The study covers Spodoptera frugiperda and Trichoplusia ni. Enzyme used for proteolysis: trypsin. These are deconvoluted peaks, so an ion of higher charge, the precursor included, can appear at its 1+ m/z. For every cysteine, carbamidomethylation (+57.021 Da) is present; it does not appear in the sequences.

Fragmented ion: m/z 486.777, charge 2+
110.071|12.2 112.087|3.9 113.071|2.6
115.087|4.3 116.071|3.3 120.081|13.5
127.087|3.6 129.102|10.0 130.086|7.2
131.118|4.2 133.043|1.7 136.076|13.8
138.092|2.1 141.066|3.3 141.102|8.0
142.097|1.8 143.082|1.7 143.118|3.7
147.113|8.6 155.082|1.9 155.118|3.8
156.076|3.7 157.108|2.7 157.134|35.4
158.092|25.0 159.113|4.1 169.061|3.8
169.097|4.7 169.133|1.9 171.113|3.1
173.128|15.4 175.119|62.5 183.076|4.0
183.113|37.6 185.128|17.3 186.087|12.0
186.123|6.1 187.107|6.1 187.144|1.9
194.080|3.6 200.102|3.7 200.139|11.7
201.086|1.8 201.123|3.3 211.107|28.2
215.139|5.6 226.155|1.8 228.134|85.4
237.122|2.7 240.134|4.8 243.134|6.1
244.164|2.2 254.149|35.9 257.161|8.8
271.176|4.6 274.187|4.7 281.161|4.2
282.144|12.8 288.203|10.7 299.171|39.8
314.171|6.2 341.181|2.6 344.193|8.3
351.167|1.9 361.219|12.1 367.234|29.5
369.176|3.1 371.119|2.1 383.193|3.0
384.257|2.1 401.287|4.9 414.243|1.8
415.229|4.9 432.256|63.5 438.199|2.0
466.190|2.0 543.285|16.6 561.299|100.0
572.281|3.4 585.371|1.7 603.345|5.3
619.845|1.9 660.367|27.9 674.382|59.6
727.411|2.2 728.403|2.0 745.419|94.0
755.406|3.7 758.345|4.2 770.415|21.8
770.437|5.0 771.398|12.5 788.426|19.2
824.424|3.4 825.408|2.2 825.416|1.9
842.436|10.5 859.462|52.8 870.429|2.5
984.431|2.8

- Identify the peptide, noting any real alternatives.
  LNALEASVR
Est. probability: 99%

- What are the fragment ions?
  175.119	y1
274.187	y2
361.219	y3
432.256	y4
561.299	y5
674.382	y6
745.419	y7
859.462	y8
228.134	b2
299.171	b3
157.108	y1-H2O
158.092	y1-NH3
257.161	y2-NH3
344.193	y3-NH3
414.243	y4-H2O
415.229	y4-NH3
543.285	y5-H2O
727.411	y7-H2O
842.436	y8-NH3
211.107	b2-NH3
281.161	b3-H2O
282.144	b3-NH3
200.139	a2
271.176	a3
157.134	internal AL-CO
159.113	internal SV-CO
169.097	internal SV-H2O
183.076	internal EA-H2O
185.128	internal AL
186.087	internal NA
187.107	internal SV
201.086	internal EA
215.139	internal LE-CO
243.134	internal LE
314.171	internal ALE
112.087	immonium R-NH3